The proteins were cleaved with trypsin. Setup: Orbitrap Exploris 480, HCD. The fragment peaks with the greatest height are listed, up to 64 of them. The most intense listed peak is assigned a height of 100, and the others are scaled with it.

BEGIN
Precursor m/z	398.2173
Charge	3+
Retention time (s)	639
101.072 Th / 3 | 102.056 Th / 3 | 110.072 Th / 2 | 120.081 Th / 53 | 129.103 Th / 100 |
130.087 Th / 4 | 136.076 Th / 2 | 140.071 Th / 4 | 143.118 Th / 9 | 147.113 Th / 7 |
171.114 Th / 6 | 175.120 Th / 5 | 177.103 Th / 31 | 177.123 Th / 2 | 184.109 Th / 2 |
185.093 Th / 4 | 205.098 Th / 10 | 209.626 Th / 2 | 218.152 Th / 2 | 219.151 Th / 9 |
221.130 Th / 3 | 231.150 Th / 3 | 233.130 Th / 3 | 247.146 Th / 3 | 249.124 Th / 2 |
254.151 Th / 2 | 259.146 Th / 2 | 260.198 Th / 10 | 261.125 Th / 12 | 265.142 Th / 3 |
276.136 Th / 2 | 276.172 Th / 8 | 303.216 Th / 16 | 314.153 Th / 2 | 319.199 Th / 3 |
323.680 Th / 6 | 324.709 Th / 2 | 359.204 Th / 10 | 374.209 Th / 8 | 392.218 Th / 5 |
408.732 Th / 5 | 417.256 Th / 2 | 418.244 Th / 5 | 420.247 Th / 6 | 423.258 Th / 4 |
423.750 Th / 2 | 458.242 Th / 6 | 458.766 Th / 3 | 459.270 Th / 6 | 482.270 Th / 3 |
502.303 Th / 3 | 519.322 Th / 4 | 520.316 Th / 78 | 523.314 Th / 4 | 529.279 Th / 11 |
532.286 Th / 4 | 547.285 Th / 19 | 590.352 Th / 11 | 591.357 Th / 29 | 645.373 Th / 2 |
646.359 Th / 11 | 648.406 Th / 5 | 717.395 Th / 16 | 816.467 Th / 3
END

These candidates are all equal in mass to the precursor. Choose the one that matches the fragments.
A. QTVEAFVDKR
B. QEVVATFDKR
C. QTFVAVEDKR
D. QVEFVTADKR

C, peptide QTFVAVEDKR.

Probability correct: 99%
Explained peaks:
ion	m/z
y1+	175.12
y2+	303.22
y3+	418.24
y3++	209.63
y5++	323.68
y6+	717.40
y6++	359.20
y7+	816.47
y7++	408.73
y8++	482.27
b5+	547.29
b6+	646.36
y4-H2O++	265.14
b4-H2O+	458.24
b5-H2O+	529.28
a1+	101.07
prec-H2O+++	392.22
E immonium	102.06
F immonium	120.08